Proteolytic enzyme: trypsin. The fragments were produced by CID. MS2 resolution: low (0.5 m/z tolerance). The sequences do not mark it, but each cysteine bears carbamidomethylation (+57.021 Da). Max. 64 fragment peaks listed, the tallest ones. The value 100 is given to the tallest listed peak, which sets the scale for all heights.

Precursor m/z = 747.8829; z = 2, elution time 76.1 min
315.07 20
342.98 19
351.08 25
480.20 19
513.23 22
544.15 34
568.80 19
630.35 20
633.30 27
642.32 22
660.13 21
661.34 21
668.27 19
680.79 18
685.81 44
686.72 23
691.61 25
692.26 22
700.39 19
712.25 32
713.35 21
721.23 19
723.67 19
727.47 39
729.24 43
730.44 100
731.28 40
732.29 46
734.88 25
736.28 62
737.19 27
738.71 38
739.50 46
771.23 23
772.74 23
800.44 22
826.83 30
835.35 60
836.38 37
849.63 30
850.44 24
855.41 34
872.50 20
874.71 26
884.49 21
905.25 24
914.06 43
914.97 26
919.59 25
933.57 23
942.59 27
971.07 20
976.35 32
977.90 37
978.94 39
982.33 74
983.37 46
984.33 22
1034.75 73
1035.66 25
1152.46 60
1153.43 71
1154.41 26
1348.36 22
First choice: DGGIGLFNQLEGFK (secure, 99%)
Modified residues: none
Formula: C68H103N17O21
Bonds covered: 8 of 13
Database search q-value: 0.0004
Residues whose order the peaks leave open: D1-G3, G5-L6, Q9-L10, G12-F13
Peak identities: y8 = 982.33; y10 = 1152.46; y7 = 835.35; y8 M+1 = 983.37; precursor-H2O 2+ = 738.71; y7 M+1 = 836.38; y11 2+ = 633.30; y3 = 351.08; b7-H2O = 642.32; b13 = 1348.36; b6 = 513.23; b7 = 660.13; a4 = 315.07; b4 = 342.98; y6 = 721.23; y4 = 480.20